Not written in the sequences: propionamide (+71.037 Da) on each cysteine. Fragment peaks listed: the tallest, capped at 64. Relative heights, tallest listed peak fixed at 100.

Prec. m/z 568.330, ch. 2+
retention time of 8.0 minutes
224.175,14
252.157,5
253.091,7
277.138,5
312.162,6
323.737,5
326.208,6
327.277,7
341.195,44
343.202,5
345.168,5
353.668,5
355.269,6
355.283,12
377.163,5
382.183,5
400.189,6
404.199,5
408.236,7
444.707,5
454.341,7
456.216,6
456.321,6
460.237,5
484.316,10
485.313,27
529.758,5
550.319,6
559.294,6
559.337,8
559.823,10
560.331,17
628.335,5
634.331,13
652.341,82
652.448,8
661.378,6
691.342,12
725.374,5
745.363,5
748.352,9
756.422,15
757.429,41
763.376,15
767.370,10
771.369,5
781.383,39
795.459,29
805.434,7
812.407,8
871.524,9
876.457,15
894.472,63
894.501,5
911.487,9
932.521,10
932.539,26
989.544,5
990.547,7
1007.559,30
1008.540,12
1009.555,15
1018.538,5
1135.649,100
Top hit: KLLEPVDHGK, high
Chemical formula: C51H86N14O15 | Monoisotopic mass: 1134.6397 Da | Share of listed intensity explained: 57% | Protein: Probable ATP-dependent RNA helicase DDX46 (DDX46, Q7L014) | Stretches of unproven order: P5-V6
Peak assignments:
224.18 → b2-H2O
253.09 → int DH
327.28 → a3
341.20 → y3
355.27 → b3
382.18 → y7-H2O++
456.22 → y4
456.32 → a4
484.32 → b4
559.82 → precursor-NH3++
634.33 → y6-H2O
652.34 → y6
763.38 → y7-H2O
781.38 → y7
795.46 → b7
876.46 → y8-H2O
894.47 → y8
932.52 → b8
989.54 → b9
1007.56 → y9
1135.65 → precursor

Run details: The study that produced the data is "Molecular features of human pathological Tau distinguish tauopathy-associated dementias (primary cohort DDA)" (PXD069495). The sample was taken from Homo sapiens. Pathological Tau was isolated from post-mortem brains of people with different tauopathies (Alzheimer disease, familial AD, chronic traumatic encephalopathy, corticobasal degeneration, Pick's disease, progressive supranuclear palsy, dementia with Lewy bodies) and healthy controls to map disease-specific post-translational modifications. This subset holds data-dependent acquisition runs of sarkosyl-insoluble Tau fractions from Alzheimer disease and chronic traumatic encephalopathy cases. Experimental condition: material: cerebral cortex; clinical group: chronic traumatic encephalopathy; extract: sarkosyl-insoluble fraction. Proteolysis was carried out with trypsin. Spectra were acquired on timsTOF Pro.